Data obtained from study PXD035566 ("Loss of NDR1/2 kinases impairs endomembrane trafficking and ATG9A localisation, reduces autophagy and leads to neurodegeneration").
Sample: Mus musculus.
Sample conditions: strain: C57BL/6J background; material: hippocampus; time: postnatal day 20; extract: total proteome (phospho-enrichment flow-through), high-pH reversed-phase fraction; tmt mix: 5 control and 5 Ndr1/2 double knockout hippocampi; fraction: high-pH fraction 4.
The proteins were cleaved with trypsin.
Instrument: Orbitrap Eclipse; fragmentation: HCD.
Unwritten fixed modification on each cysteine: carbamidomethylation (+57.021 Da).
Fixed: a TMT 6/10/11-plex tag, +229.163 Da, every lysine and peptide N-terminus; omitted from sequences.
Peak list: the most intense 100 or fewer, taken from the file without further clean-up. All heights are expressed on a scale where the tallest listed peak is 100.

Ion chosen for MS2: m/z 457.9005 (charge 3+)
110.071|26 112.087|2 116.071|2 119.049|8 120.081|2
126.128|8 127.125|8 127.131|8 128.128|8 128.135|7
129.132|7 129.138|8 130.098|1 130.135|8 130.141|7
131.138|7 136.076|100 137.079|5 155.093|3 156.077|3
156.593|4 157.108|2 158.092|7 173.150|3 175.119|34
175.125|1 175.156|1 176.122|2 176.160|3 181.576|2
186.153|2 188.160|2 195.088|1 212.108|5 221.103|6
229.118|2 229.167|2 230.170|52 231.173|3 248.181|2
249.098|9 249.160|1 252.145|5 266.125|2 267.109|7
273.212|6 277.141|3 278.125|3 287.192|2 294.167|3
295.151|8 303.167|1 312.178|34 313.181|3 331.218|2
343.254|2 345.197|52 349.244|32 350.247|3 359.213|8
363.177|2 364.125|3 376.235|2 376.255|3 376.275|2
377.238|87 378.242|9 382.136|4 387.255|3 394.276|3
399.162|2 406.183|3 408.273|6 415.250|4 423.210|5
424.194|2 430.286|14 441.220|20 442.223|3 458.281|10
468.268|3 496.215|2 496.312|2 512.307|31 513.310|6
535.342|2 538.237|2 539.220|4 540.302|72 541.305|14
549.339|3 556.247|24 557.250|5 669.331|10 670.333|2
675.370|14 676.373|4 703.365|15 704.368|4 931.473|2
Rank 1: FYYLDEHR
Conf.: high
Other candidates: -
Modified residues: only the fixed ones
Monoisotopic mass: 1370.6822 Da
Precursor mass error: -1.8 ppm
Intensity explained: 80%
Source protein: 1-phosphatidylinositol 4,5-bisphosphate phosphodiesterase eta-2 (Plch2, A2AP18)
Species: Mus musculus
Observed mass: 1370.680 Da
Fragment ions:
imm H	110.071
imm R-NH3	112.087
imm F	120.081
reporter ion	126.128
reporter ion	127.125
reporter ion	127.131
reporter ion	128.128
reporter ion	128.135
reporter ion	129.132
reporter ion	129.138
reporter ion	130.135
reporter ion	130.141
reporter ion	131.138
imm Y	136.076
imm Y isotope	137.079
y2++	156.593
y1-H2O+	157.108
y1-NH3+	158.092
y1+	175.119
y1+ isotope	176.122
y3-H2O++	212.108
internal-LD	229.118
tag ion	230.170
tag ion isotope	231.173
internal-EH-H2O	249.098
internal-EH	267.109
y2-H2O+	294.167
y2-NH3+	295.151
y2+	312.178
y2+ isotope	313.181
a1+	349.244
a1+ isotope	350.247
internal-DEH-H2O	364.125
b1+	377.238
b1+ isotope	378.242
internal-DEH	382.136
y3-H2O+	423.210
y3-NH3+	424.194
y3+	441.220
y3+ isotope	442.223
a2+	512.307
a2+ isotope	513.310
y4-H2O+	538.237
y4-NH3+	539.220
b2+	540.302
b2+ isotope	541.305
y4+	556.247
y4+ isotope	557.250
y5+	669.331
y5+ isotope	670.333
a3+	675.370
a3+ isotope	676.373
b3+	703.365
b3+ isotope	704.368
b5+	931.473